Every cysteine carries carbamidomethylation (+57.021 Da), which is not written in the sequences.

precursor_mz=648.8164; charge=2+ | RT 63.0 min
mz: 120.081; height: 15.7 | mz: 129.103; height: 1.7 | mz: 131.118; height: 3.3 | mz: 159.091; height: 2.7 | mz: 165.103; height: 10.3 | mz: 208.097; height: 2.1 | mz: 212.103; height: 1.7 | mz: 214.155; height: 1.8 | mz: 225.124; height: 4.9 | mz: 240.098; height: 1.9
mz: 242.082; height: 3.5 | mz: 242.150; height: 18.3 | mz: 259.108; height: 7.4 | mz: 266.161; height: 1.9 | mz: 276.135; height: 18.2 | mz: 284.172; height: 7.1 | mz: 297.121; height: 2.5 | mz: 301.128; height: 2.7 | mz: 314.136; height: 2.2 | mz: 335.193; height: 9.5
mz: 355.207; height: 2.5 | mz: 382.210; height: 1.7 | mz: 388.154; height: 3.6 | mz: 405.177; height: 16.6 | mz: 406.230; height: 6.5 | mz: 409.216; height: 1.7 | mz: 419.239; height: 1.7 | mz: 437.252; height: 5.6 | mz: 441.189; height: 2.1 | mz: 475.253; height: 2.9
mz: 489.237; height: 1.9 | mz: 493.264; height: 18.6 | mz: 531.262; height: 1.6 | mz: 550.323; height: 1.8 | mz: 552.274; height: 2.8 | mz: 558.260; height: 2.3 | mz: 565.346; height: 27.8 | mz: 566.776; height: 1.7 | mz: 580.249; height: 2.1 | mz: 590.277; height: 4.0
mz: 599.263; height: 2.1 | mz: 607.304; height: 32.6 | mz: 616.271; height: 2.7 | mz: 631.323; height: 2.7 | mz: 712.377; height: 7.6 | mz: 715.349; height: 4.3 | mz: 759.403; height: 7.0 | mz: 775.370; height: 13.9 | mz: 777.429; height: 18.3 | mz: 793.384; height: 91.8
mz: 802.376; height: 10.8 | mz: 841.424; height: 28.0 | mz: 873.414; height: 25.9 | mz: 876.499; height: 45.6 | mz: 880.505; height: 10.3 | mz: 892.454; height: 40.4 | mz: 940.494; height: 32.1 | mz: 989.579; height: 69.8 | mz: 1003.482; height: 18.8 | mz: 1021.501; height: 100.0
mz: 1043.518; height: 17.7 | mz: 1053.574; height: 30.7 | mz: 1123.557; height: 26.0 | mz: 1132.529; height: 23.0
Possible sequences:
1. FQEVWNSASTK 99%
PTMs: none | Formula: C58H85N15O19 | Monoisotopic mass: 1295.6146 Da | Precursor mass error: +2.8 ppm | Bonds covered: 7 of 10 | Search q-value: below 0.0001 | Protein: Microneme protein 21 (TGRH88_042550, A0A7J6K0L7) | Neutral mass: 1295.618 Da
Fragment assignments:
1021.501 y9
793.384 y7
892.454 y8
607.304 y6
1132.529 y10-NH3
1003.482 y9-H2O
493.264 y5
276.135 b2
405.177 b3
120.081 immonium F
775.370 y7-H2O
335.193 y3
259.108 b2-NH3
406.230 y4
590.277 y6-NH3
388.154 b3-NH3
475.253 y5-H2O
159.091 immonium W
301.128 internal-WN
129.103 y1-H2O
Further peaks fit a co-eluting peptide: LQIVEM(+15.99)PLAHK, charge 2, m/z 647.87; its peaks: b2 242.150, y2 284.172, y3 355.207, y5 565.346, y6 712.377, y7 841.424, y8 940.494, y9 1053.574

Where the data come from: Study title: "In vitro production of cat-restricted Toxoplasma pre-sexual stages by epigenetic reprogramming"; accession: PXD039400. Species listed for the study: Homo sapiens and Toxoplasma gondii RH. Conditions of this sample: strain: RH AP2XII-1 mAID / AP2XI-2 mAID; material: infected human foreskin fibroblast cells; genotype: AP2XII-1 and AP2XI-2 conditional double knockdown (auxin-inducible degron); treatment: indole-3-acetic acid (AP2 depletion); time: 48 h; medium: DMEM with 10% fetal bovine serum. Protein digestion was performed with trypsin. Acquisition instrument: Q Exactive HF.